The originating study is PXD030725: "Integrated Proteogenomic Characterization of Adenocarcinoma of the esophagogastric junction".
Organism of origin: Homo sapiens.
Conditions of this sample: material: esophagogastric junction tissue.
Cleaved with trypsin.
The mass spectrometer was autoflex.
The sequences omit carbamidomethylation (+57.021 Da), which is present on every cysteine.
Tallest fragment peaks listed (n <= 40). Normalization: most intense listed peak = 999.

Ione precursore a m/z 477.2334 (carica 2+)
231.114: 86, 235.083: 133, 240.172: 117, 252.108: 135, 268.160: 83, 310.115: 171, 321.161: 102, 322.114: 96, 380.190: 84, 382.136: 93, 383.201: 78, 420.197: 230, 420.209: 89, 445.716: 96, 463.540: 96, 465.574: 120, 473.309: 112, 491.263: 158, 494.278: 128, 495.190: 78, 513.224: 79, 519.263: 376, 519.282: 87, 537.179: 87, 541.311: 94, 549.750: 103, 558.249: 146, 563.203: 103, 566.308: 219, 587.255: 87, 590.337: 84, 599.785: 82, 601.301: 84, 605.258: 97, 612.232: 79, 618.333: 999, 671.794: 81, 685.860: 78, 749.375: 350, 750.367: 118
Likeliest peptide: NHPAVVMW (secure, 99%)
Mods: none
Precursor error: -7.0 ppm
Intensity explained: 47%
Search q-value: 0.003
From protein: Beta-glucuronidase (GUSB, P08236)
Protein positions: 439-446
Observed mass: 952.452 Da
Order not fixed by the main ion series: P3-A4
What each peak is: internal-VM = 231.114; b2-NH3 = 235.083; b2 = 252.108; a3 = 321.161; b4 = 420.197; y7++ = 420.209; b5 = 519.263; a6 = 590.337; b6-NH3 = 601.301; b6 = 618.333; b7 = 749.375